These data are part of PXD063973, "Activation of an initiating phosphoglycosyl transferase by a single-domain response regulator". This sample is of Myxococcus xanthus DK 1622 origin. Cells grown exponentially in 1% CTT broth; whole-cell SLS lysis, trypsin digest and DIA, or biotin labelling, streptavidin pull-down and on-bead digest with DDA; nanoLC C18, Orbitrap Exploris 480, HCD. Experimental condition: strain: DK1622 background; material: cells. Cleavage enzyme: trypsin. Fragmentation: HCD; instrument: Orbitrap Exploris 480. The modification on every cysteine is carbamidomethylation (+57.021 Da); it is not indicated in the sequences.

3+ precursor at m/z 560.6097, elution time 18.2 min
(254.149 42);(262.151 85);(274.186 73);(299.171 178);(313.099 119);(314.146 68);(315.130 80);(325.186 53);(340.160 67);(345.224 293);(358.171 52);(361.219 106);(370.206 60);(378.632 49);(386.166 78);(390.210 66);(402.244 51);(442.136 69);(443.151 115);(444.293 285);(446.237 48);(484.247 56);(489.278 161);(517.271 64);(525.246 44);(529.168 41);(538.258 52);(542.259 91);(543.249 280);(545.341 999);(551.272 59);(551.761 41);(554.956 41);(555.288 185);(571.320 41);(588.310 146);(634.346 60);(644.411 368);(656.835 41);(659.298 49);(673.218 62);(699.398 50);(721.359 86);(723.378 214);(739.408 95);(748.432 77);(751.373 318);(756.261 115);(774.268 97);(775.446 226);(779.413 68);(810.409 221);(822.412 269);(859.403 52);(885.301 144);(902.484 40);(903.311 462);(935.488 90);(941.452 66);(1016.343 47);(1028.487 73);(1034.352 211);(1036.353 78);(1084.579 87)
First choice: LQNQAPSMSYAQVSR 0.99
PTMs: none; Chemical formula: C70H114N22O24S; Theoretical neutral mass: 1678.8097 Da; Intensity explained: 16%; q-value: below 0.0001; Observed mass: 1678.807 Da; Stretches of unproven order: L1-Q4, Y10-A11, S14-R15
Annotated peaks:
y2+	262.15
y3+	361.22
y4+	489.28
y6+	723.38
y7+	810.41
y8+	941.45
y9+	1028.49
b4+	484.25
b5+	555.29
b5-NH3+	538.26
b7-H2O+	721.36